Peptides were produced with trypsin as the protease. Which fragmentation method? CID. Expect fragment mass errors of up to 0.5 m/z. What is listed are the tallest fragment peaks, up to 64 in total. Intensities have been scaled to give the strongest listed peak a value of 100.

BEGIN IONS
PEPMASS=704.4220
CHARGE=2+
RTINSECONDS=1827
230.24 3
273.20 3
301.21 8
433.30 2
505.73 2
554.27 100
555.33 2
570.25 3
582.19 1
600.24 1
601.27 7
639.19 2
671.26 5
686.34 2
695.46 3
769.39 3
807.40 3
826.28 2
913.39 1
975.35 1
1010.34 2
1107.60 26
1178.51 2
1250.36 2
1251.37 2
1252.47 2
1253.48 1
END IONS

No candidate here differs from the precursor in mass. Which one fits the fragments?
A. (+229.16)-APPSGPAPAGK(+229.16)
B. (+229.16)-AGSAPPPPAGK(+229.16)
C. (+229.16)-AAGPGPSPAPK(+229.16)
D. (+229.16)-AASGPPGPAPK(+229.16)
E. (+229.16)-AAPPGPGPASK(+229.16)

(+229.16)-APPSGPAPAGK(+229.16), labeled A. A count of matched b and y ions gives 14 for A, 7 for B, 3 for C, 3 for D and 3 for E.

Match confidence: 99%
Ion assignments: 273.20 a1, 301.21 b1, 554.27 y10 2+ or a4, 582.19 b4, 601.27 y4, 639.19 b5, 695.46 p-H2O 2+, 769.39 y6, 807.40 b7, 826.28 y7, 975.35 b9, 1010.34 y9, 1107.60 y10